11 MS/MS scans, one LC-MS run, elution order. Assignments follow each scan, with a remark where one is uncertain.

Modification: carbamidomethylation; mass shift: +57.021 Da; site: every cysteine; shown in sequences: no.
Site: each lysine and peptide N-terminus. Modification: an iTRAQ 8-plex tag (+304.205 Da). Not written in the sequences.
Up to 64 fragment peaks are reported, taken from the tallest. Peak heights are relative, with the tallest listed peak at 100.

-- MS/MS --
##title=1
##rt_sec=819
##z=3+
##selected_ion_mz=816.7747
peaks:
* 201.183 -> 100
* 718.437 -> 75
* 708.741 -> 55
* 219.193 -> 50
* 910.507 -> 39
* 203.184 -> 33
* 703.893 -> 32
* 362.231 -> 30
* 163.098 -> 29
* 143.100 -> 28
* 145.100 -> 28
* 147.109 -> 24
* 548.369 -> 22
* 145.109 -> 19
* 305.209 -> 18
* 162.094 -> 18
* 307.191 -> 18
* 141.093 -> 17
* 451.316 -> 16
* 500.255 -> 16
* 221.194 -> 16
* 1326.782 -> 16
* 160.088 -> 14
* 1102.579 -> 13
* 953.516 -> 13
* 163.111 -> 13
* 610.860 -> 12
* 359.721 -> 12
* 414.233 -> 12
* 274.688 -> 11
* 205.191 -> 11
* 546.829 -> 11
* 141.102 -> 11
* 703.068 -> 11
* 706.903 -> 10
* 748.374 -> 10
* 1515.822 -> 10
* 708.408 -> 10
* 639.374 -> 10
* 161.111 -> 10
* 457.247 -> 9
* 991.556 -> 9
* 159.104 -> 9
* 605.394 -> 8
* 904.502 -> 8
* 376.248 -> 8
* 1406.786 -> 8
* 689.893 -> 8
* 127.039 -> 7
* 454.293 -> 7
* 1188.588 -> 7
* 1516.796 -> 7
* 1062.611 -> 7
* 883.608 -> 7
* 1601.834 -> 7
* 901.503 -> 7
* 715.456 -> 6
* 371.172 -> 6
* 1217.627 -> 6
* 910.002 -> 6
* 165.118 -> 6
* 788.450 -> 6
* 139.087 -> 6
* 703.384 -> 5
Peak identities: none
Peptide: unknown
Neutral mass: 2447.302 Da

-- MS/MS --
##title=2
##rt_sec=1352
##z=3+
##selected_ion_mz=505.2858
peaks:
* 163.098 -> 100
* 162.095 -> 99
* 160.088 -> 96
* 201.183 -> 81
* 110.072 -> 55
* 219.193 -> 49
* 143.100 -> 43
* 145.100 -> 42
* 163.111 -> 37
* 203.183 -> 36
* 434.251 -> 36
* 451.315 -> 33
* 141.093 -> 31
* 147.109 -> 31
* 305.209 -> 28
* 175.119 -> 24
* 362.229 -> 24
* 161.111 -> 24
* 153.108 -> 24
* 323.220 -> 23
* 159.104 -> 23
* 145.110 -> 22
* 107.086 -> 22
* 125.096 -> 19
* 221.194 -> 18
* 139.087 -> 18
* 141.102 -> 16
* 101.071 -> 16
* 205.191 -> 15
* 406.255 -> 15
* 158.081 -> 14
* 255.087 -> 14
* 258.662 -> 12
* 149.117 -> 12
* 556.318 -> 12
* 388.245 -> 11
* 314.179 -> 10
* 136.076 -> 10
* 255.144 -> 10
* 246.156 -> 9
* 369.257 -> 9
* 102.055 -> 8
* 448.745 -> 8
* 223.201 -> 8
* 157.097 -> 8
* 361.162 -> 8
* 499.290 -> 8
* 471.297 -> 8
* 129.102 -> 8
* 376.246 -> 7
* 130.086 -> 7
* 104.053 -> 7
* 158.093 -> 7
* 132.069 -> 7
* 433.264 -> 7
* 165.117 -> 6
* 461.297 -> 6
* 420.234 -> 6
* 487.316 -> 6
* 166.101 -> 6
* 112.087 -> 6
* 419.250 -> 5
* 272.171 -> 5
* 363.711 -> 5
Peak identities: none
Peptide: unassigned
Neutral mass: 1512.836 Da

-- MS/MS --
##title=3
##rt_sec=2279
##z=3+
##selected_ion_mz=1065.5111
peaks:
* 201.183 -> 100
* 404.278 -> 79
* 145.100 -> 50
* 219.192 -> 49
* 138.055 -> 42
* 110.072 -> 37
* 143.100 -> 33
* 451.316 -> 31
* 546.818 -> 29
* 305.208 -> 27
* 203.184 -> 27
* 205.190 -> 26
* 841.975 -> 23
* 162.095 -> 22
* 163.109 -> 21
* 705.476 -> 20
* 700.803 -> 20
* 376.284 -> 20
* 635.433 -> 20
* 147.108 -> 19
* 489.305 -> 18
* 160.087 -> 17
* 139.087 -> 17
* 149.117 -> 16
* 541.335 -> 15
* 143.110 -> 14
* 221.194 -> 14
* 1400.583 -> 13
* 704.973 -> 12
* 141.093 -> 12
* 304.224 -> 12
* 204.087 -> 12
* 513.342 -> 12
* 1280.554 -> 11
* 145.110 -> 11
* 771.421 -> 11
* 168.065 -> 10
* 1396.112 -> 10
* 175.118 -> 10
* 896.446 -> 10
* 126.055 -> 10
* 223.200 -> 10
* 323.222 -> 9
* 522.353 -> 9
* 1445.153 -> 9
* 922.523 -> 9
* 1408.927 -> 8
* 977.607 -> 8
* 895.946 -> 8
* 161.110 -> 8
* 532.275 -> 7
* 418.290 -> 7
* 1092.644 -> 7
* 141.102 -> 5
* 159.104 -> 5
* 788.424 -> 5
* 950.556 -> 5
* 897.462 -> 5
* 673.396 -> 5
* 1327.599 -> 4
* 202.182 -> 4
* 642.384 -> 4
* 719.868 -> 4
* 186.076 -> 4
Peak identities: none
Peptide: unknown
Neutral mass: 3193.511 Da

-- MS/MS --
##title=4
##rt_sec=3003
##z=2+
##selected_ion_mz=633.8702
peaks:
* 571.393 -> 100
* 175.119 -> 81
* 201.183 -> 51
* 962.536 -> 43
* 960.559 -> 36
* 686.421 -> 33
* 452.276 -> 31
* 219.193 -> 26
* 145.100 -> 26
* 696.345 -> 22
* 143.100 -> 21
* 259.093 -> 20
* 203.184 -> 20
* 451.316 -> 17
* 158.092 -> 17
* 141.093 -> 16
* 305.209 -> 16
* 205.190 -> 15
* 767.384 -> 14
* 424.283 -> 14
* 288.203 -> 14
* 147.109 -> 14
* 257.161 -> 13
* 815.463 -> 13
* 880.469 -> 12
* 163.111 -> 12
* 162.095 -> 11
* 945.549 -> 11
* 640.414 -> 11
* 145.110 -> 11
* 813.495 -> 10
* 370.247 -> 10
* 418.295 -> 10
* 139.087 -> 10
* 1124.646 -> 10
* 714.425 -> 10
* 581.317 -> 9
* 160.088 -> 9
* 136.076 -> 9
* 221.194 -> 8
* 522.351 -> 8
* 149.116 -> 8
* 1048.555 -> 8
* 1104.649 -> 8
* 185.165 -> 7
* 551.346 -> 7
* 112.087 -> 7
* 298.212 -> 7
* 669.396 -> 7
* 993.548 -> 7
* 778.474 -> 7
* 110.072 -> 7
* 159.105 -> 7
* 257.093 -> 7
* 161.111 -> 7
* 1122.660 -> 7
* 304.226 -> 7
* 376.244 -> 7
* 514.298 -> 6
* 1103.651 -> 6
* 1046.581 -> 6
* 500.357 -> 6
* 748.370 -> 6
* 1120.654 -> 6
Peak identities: none
Peptide: none found
Neutral mass: 1265.726 Da

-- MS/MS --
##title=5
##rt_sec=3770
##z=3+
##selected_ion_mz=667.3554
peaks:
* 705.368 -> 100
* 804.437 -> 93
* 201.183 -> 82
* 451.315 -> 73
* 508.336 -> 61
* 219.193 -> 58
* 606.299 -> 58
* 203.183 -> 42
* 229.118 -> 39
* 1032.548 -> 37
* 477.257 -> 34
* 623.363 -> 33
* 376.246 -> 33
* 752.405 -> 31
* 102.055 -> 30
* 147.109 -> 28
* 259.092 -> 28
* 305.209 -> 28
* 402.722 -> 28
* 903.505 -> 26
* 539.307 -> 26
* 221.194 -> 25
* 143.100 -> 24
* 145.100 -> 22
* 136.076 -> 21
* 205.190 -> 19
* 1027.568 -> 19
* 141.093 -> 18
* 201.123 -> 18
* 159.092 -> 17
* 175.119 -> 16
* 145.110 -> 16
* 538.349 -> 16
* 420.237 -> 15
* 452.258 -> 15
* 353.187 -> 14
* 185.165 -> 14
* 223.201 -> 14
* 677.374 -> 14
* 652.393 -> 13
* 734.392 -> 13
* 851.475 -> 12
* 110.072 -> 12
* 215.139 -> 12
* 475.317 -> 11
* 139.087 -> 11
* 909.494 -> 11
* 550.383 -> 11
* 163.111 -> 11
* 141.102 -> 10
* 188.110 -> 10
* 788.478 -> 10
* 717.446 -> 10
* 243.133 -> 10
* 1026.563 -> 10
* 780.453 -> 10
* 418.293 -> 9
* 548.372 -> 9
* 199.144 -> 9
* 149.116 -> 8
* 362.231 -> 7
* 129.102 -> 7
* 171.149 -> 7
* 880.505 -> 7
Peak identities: none
Peptide: not identified
Neutral mass: 1999.044 Da

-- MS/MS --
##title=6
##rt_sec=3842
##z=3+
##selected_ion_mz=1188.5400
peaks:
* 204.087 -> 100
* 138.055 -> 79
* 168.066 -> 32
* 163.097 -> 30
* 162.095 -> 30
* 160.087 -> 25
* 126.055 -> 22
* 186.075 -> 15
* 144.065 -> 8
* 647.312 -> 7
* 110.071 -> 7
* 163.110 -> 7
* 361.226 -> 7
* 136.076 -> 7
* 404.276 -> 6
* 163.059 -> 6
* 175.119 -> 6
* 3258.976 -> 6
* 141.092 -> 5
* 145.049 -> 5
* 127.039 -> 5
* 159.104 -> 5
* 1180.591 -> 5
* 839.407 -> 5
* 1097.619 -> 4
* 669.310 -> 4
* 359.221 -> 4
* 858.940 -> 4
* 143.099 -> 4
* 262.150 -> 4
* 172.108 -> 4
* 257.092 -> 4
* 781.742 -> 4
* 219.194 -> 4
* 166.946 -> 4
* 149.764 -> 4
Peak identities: none
Peptide: unassigned
Neutral mass: 3562.598 Da

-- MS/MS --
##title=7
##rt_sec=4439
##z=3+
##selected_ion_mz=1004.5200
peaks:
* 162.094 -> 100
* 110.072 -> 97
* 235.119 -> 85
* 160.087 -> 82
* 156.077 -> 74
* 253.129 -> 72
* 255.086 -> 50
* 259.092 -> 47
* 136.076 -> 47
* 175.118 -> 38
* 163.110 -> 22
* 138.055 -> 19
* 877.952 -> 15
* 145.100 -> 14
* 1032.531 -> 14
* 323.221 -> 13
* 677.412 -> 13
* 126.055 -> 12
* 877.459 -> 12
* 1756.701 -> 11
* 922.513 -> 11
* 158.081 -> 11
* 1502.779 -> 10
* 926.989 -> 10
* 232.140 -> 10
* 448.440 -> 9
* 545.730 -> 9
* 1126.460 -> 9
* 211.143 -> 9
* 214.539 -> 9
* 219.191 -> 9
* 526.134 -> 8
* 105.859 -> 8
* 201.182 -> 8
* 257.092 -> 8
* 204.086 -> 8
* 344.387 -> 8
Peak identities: none
Peptide: no peptide assigned
Neutral mass: 3010.538 Da

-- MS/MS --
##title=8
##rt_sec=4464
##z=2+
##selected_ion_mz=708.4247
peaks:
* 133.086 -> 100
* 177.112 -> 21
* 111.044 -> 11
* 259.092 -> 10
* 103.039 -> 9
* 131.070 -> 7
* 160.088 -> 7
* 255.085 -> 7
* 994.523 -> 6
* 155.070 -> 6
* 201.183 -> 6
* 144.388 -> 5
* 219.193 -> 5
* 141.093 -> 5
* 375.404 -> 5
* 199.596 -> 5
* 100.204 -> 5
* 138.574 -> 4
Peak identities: none
Peptide: unknown
Neutral mass: 1414.835 Da

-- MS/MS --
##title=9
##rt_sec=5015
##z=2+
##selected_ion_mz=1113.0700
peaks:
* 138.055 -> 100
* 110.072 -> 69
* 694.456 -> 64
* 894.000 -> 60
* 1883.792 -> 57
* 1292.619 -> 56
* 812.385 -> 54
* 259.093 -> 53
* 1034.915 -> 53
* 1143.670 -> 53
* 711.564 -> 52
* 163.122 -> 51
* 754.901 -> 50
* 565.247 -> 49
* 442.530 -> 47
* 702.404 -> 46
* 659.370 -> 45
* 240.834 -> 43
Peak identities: none
Peptide: none found
Neutral mass: 2224.125 Da

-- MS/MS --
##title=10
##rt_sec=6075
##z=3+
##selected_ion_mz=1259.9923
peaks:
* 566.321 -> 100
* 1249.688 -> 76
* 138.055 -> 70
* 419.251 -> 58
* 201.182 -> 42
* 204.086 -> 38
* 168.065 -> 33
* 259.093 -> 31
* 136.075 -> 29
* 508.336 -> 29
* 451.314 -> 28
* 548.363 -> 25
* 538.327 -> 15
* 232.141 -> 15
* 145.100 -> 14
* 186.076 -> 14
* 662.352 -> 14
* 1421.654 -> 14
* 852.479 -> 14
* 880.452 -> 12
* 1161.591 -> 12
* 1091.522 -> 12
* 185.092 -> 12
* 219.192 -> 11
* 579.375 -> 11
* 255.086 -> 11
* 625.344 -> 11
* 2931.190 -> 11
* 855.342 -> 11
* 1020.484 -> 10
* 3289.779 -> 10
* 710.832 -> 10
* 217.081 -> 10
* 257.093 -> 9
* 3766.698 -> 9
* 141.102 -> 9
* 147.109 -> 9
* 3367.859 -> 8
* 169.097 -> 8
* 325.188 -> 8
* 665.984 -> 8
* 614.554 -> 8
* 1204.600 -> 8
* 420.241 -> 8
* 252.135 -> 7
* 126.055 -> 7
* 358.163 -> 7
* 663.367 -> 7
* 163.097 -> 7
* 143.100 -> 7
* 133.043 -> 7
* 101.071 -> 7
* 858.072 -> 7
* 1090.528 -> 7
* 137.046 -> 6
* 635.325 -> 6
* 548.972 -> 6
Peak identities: none
Peptide: not identified
Neutral mass: 3776.955 Da

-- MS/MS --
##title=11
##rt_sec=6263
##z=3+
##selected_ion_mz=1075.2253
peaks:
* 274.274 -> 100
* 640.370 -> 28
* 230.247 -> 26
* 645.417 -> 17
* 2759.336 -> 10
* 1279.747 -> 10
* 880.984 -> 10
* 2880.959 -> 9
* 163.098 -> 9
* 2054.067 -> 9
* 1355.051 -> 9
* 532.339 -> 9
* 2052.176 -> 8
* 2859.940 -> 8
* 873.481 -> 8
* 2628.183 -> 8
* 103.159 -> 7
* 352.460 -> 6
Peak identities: none
Peptide: no peptide assigned
Neutral mass: 3222.654 Da

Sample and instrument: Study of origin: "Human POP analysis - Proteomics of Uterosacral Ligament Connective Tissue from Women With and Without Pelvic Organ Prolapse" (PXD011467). The sample was obtained from Homo sapiens. Conditions of this sample: material: uterosacral ligament connective tissue. Cleaved with trypsin. Analysis was carried out on Q Exactive.